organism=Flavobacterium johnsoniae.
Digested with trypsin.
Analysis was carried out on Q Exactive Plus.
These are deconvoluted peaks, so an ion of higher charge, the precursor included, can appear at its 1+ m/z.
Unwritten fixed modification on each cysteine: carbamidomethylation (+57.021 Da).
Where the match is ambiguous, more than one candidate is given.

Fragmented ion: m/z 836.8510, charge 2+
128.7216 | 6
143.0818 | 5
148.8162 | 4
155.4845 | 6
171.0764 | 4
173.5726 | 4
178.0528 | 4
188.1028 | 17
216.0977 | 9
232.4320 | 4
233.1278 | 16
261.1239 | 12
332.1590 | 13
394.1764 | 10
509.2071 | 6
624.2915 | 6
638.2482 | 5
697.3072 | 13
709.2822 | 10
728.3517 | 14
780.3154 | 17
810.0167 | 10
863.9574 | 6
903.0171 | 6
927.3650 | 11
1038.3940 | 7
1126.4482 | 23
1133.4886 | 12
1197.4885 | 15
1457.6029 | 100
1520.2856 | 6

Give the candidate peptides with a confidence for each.
* NTPYAAQM[+15.9949]AAEDCSK (confidence 0.99)

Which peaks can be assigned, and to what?
internal-AA 143.0818
a2 188.1028
b2 216.0977
internal-PY-CO 233.1278
internal-PY 261.1239
internal-PYA 332.1590
y3 394.1764
y4 509.2071
y5 638.2482
y6 709.2822
y7 780.3154
y8 927.3650
y9-NH3 1038.3940
y10 1126.4482
y11-CH4SO 1133.4886
y11 1197.4885
y13 1457.6029

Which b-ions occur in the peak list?
b2.

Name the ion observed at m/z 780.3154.
The peak at m/z 780.3154 belongs to y7, i.e. the last 7 residues (AAEDCSK), charge 1+.

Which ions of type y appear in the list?
y3, y4, y5, y6, y7, y8, y10, y11 and y13.